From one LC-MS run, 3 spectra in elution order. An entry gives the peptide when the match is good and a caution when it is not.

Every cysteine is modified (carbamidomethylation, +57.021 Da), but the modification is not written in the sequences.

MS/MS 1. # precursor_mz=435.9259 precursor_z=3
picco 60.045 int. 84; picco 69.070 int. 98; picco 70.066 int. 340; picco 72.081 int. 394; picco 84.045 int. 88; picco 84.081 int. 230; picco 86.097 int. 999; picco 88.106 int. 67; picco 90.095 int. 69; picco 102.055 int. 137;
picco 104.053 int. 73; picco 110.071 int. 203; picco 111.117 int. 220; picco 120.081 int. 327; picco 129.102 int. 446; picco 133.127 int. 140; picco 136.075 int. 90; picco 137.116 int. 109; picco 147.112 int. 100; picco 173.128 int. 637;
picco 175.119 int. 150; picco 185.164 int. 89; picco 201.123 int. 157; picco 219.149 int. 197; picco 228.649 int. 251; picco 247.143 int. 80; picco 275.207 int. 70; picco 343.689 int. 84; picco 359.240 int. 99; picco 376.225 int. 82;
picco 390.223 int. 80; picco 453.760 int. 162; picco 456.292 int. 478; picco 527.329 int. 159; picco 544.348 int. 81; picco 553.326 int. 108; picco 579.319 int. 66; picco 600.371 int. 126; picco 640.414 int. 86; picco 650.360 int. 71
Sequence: SLAKHELAPALR - 99%
Molecular formula: C58H100N18O16
Cleavages seen: 7 of 11
Protein's organism: Homo sapiens
Peak annotations: a1 at 60.05, Imm-P at 70.07, Imm-E-H2O at 84.05, Imm-K-NH3 at 84.08, Imm-L/I at 86.10, Imm-E at 102.06, Imm-H at 110.07, a2 at 173.13, y1 at 175.12, b2 at 201.12, y4^2 at 228.65, y3 at 359.24, y7-H2O^2 at 376.23, b7^2 at 390.22, y8^2 at 453.76, y4 at 456.29, y5 at 527.33, y10^2 at 553.33, y6 at 640.41

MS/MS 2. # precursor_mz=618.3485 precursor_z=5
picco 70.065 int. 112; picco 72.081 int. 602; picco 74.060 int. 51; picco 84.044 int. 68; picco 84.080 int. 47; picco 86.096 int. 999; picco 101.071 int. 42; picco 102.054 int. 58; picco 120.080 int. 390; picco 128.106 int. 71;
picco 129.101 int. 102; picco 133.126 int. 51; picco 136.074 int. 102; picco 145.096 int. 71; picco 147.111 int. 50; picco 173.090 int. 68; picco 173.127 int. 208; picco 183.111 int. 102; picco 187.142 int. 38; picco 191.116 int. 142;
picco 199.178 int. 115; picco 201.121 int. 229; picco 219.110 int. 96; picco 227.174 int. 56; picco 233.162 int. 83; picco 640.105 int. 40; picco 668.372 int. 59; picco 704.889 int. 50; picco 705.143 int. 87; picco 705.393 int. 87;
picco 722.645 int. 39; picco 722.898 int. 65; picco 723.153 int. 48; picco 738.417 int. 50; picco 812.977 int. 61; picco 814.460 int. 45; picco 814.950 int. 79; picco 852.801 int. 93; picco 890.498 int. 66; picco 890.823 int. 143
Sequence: VTAFLDDLSQKLKPLGEAEREFILNLK - 90%
Molecular formula: C141H231N35O42
Cleavages seen: 7 of 26
Protein's organism: Homo sapiens
Peak annotations: Imm-P at 70.07, Imm-V at 72.08, y1^2 at 74.06, Imm-E-H2O at 84.04, Imm-K-NH3 at 84.08, Imm-L/I at 86.10, Imm-Q at 101.07, Imm-E at 102.05, Imm-F at 120.08, y1-H2O at 129.10, int(TA-CO) at 145.10, y1 at 147.11, int(TA) at 173.09, a2 at 173.13, b2-H2O at 183.11, int(AF-CO) at 191.12, int(IL-CO) at 199.18, b2 at 201.12, int(AF) at 219.11, int(IL) at 227.17, y19^3 at 738.42, y21^3 at 814.46, y14^2 at 814.95, y22^3 at 852.80, y23^3 at 890.50

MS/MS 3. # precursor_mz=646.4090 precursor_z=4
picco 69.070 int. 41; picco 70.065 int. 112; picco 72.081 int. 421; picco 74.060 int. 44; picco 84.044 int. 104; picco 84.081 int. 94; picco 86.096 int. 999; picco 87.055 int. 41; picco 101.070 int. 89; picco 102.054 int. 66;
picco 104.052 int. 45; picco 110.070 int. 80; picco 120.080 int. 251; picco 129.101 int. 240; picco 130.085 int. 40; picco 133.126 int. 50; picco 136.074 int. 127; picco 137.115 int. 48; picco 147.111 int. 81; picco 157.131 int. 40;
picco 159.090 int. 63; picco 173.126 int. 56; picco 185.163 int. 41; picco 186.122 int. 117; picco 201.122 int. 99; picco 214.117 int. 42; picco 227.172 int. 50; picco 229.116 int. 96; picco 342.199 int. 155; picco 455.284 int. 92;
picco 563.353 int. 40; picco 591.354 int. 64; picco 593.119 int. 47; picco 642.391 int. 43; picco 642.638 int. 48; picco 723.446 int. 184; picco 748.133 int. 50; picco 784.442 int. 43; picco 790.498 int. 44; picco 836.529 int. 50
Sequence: NVKLTVSNVLKEIKILNIFGVIK - 60%
Peak annotations: Imm-V at 72.08, y1^2 at 74.06, Imm-E-H2O at 84.04, Imm-K-NH3 at 84.08, Imm-L/I at 86.10, a1 at 87.06, Imm-E at 102.05, Imm-F at 120.08, y1-H2O at 129.10, y1-NH3 at 130.09, y1 at 147.11, int(TV-CO) at 173.13, a2 at 186.12, int(TV) at 201.12, b2 at 214.12, int(IL) at 227.17, y5 at 563.35, y7 at 790.50

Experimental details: Sampled organism(s): Homo sapiens. Sample details: strain: U2OS; material: cells; method: SILAC labelling, Q Exactive. Proteins were subjected to digestion with trypsin. Acquired with HCD fragmentation.